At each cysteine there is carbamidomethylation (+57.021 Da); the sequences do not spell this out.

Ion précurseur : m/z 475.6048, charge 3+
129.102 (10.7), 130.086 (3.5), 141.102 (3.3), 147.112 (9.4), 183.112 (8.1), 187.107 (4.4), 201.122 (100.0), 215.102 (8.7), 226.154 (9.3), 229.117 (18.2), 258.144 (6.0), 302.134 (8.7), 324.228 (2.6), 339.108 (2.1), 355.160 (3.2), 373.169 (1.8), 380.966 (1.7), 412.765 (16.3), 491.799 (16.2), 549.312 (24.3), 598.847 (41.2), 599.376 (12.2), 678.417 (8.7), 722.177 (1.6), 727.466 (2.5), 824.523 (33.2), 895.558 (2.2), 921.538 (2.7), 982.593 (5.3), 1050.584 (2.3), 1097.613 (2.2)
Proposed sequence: DLVDSAPKPLLEK (99%)
Mods: none
Theoretical neutral mass: 1423.7922 Da
Explained intensity: 93%
Taxon: Mycolicibacterium smegmatis
Neutral mass: 1423.793 Da
Fragment matches: y1-H2O at 129.102, y1-NH3 at 130.086, y1 at 147.112, internal VD-CO at 187.107, a2 at 201.122, internal VD at 215.102, internal PK at 226.154, b2 at 229.117, y2-H2O at 258.144, internal VDS at 302.134, internal PLL at 324.228, internal VDSA at 373.169, y7(2+) at 412.765, y9(2+) at 491.799, y10(2+) at 549.312, y11(2+) at 598.847, y5 at 599.376, internal PKPLLE at 678.417, y6 at 727.466, y7 at 824.523, y8 at 895.558, y9 at 982.593, y10 at 1097.613

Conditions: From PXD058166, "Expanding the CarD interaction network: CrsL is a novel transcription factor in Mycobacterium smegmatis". The sample originates from Mycolicibacterium smegmatis. Anti-FLAG M2 resin immunoprecipitation from lysates, elution with 3x FLAG peptide, tryptic digestion; nanoLC on Acclaim PepMap100 50 cm column coupled to Orbitrap Fusion Lumos, label-free. The sample: material: cells; genotype: wild type (untagged); time: stationary phase (24 h); medium: Middlebrook 7H9 with 0.2% glycerol and 0.05% Tween 80; extract: anti-FLAG immunoprecipitation eluate. The peptides come from proteins digested with trypsin. Spectra from Orbitrap Fusion Lumos, fragmentation method HCD.